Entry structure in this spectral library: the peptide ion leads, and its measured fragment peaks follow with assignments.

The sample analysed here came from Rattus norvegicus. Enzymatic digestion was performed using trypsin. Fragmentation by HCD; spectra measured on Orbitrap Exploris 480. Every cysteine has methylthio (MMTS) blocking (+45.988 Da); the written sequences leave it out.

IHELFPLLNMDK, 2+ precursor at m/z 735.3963
110.071 27 imm H
120.081 9 imm F
129.102 9 y1-H2O
130.086 4 y1-NH3
136.076 5
147.112 10 y1
166.061 62
175.119 3
178.133 3
187.143 3
207.162 3
211.144 4 internal PL
215.141 4
223.155 23 a2
227.175 2 internal LL
234.123 31
239.116 3 internal HE-CO
251.150 100 b2
262.140 11 y2
267.109 20 internal HE
362.183 9 b3-H2O
380.192 74 b3
393.180 6 y3
408.187 6
438.271 5 internal PLLN
465.282 3 a4
490.198 4 y4-NH3
493.275 25 b4
507.222 21 y4
527.260 14 internal HELF
528.271 3
569.317 4
612.351 6 a5
613.347 4
620.306 13 y5
621.320 3
628.305 6
640.345 21 b5
669.846 3 y11-H2O(2+)
678.853 64 y11(2+)
684.335 11 internal PLLNMD
702.360 3
713.413 3
717.879 4
726.388 3 p-H2O(2+)
733.377 3
737.395 4 b6
812.435 3 y7-H2O
813.424 7 y7-NH3
830.444 88 y7
850.478 8 b7
936.564 4
959.504 3 y8-H2O
960.490 3 y8-NH3
963.572 6 b8
964.547 4
977.512 44 y8
1073.523 6
1074.494 3
1077.610 3 b9
1090.595 41 y9
1201.621 9 y10-H2O
1219.641 86 y10
1255.606 3
Assignment confidence: 99%

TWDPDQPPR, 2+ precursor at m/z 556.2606
110.072 3
120.081 9
129.066 20
129.102 6
130.065 10
130.086 3
132.081 9
136.076 3
147.113 12
159.092 4 imm W
166.050 3
175.119 4 y1
183.077 13
183.112 9
187.087 14
200.103 20
201.124 18
207.112 14
211.109 3
219.151 5
226.118 6 internal QP
229.119 3
235.109 5
260.139 59 a2
270.125 3 b2-H2O
274.104 2
285.089 5
286.104 3
288.134 32 b2
291.168 4
302.113 8 internal WD
347.232 3
352.200 3 y3-NH3
355.184 9 y6(2+)
369.225 15 y3
372.224 24
390.214 6
403.162 15 b3
456.181 3
480.261 3 y4-NH3
487.260 4
489.284 3
497.284 35 y4
546.806 11
612.320 5
633.318 2
634.332 3
638.282 5
650.312 7
696.451 2
709.362 100 y6
746.398 3
747.415 3
753.303 6
765.346 9
824.388 59 y7
833.419 3
864.480 7
876.460 5
882.358 6
882.516 4
883.349 3
912.409 27
1023.454 5
Assignment confidence: 99%

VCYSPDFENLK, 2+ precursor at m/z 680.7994
110.071 12
120.081 100 imm F
129.102 20 y1-H2O
130.086 9 y1-NH3
136.076 45 imm Y
144.066 11
147.113 22 y1
169.134 13
175.119 14
183.149 16
189.087 26
216.044 15
217.081 14
221.077 36 a2
233.132 71
233.165 39
244.039 39
249.073 23 b2
261.127 36
261.160 36
267.149 32
270.109 16
301.187 49
332.161 9
341.092 13
349.209 17
372.225 9
374.243 10 y3
431.718 12 y7(2+)
459.257 17
504.154 11
558.331 13
559.815 18
575.244 22
577.262 9
616.316 17
650.353 9 y5
671.419 16
688.402 26
690.291 12
723.309 10
756.429 16
784.497 21
787.468 27
837.353 22
858.504 29
862.432 51 y7
883.566 11
885.422 11
889.365 10
949.460 31 y8
956.486 9
976.518 26
986.344 38
1012.612 12
1021.575 17
1099.434 26
1099.649 24
1112.527 27 y9
1118.621 51
1143.570 21
1149.484 53
1261.535 12 y10
1262.556 14
Assignment confidence: 99%

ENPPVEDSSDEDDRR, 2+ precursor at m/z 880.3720
112.087 2 imm R-NH3
175.118 9 y1
204.083 1
226.082 2 b2-H2O
244.092 7 b2
266.185 2
294.182 2 internal PPV
313.208 2 y2-H2O
331.220 19 y2
423.223 4 internal PPVE
428.235 3 y3-H2O
446.249 9 y3
474.111 1
490.208 7 y8(2+)
491.258 1
519.256 2 b5-H2O
537.958 2
538.251 13 internal PPVED
547.721 2 y9(2+)
561.273 2 y4
604.137 2
612.269 1
649.299 1
672.301 3 y5-H2O
680.787 2
686.365 1
690.322 8 y5
710.294 3 y12(2+)
728.814 4
729.307 2
740.813 3
741.801 2
749.827 12 y13-H2O(2+)
750.316 26 y13-NH3(2+)
758.827 68 y13(2+)
787.335 4 y6-H2O
807.334 3 y14-NH3(2+)
815.848 13 y14(2+)
827.336 4
862.355 2
862.865 5
871.367 100 p-H2O(2+)
872.085 2
961.404 4 y8-H2O
979.404 11 y8
1051.025 2
1070.432 2 b10
1071.412 4
1072.430 2
1094.436 3 y9
1174.054 2
1186.446 7
1206.464 2 y10-NH3
1402.588 2 y12-NH3
1419.596 4 y12
1429.532 3 b13
1585.634 2 b14
Assignment confidence: 99%